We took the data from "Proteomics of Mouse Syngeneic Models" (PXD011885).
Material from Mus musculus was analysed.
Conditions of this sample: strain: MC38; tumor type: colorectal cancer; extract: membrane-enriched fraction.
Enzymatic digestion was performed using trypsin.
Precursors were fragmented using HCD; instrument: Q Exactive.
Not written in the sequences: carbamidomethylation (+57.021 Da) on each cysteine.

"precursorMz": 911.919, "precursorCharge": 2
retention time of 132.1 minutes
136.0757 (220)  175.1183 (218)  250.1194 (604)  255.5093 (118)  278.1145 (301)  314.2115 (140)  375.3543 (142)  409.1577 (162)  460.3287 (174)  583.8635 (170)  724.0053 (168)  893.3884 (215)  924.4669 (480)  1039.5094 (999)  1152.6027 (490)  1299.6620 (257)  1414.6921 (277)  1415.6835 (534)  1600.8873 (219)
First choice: NYMDFLDSETATFIR
Confidence in the match: 99%
Intensity explained: 68%
Protein match: Elongator complex protein 1 (Elp1, Q7TT37)
Position in protein: 1120-1134
Protein's organism: Mus musculus
Neutral mass: 1821.823 Da
Peak labels:
* 136.0757 = Y immonium
* 175.1183 = y1
* 250.1194 = a2
* 278.1145 = b2
* 409.1577 = b3
* 924.4669 = y8
* 1039.5094 = y9
* 1152.6027 = y10
* 1299.6620 = y11
* 1414.6921 = y12